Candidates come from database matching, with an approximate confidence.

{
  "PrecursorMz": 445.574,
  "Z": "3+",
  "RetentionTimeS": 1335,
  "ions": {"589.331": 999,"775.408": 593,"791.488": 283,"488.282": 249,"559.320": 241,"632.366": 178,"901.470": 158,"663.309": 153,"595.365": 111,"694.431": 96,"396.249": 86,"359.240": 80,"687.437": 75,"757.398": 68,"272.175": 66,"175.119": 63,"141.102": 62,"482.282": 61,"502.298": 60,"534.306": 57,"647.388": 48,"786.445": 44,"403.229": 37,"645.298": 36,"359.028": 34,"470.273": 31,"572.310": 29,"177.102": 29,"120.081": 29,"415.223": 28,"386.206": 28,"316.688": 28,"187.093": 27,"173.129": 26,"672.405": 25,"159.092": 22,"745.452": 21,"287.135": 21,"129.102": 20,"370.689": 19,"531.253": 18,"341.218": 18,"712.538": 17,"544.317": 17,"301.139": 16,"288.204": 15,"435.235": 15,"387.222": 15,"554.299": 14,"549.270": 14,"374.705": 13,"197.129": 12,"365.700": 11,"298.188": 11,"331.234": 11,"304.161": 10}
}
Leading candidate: GFTKDNLAEALR
Confidence: 99%
Monoisotopic mass: 1333.6990 Da
Explained intensity: 26%
Cleavages seen: 8 of 11
Order not shown by the fragments: G1-K4
Peak labels: 175.12 y(1), 288.20 y(2), 359.24 y(3), 488.28 y(4), 559.32 y(5), 672.41 y(6), 786.45 y(7), 901.47 y(8), 549.27 b(5), 663.31 b(6), 470.27 y(4)-H2O, 531.25 b(5)-H2O, 645.30 b(6)-H2O, 177.10 a(2), 120.08 imm(F)

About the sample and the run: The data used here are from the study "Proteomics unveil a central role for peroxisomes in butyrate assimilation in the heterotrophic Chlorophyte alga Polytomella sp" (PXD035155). The sample was sourced from Polytomella sp. SAG 198.80. Sample conditions: strain: SAG 198.80; material: cells; medium: HBP medium with butyrate (1 gC/L); time: exponential growth phase. Protease used: trypsin. Instrument | Q Exactive HF.